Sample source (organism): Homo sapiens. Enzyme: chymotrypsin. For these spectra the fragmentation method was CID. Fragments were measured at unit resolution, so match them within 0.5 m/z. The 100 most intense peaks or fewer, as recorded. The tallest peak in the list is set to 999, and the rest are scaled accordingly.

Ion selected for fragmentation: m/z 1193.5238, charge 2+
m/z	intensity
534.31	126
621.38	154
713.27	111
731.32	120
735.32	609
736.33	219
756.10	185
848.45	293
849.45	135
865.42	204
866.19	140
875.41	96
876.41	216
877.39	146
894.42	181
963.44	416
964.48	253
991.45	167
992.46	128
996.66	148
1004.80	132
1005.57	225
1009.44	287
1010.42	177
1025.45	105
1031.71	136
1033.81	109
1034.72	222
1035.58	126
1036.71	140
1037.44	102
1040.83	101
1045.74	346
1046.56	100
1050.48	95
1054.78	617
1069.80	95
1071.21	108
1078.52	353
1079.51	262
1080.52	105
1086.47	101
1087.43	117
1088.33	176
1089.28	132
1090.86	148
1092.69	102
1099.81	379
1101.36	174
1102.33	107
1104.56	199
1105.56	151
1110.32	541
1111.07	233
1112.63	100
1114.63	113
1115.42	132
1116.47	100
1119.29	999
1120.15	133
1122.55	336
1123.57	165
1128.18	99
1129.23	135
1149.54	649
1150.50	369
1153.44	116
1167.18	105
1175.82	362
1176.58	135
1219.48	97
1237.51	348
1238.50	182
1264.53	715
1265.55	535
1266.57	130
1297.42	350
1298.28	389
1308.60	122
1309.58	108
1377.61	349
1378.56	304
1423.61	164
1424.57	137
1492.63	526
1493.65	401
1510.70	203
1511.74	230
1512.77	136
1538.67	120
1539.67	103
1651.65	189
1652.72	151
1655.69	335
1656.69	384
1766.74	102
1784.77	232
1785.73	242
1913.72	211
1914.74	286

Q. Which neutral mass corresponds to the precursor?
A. 2385.033 Da, from (m/z − 1.00728) × 2.

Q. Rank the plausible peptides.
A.
1) TSGQVEEYDLDADDINSRVEM [near certain]

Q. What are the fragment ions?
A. 1264.53 is y11, 1149.54 is y10, 735.32 is y6, 1265.55 is y11 13C, 1492.63 is y13, 963.44 is y8, 1493.65 is y13 13C, 1656.69 is y14 13C, 1099.81 is y19++, 1150.50 is y10 13C, 1078.52 is y9, 1377.61 is y12, 1237.51 is b11, 1122.55 is b10, 1655.69 is y14, 1378.56 is y12 13C, 848.45 is y7, 1009.44 is b9, 1914.74 is y16 13C, 1079.51 is y9 13C, 964.48 is y8 13C, 1785.73 is y15 13C, 1784.77 is y15, 736.33 is y6 13C, 876.41 is b8-H2O, 1913.72 is y16, 1104.56 is b10-H2O, 1651.65 is b15, 1238.50 is b11 13C, 894.42 is b8, 1010.42 is b9 13C, 991.45 is b9-H2O, 1123.57 is b10 13C, 1423.61 is b13, 621.38 is y5, 1105.56 is b10-H2O 13C, 1652.72 is b15 13C, 1424.57 is b13 13C, 849.45 is y7 13C, 534.31 is y4, 1308.60 is b12, 731.32 is b7, 1538.67 is b14, 713.27 is b7-H2O, 1309.58 is b12 13C, 1539.67 is b14 13C, 1766.74 is y15-H2O, 1219.48 is b11-H2O

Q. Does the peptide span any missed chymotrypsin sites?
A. Total missed: 2 (after Y8 and L10).

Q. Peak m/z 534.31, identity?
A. m/z 534.31 represents y4, namely the last 4 residues (RVEM), charge 1+.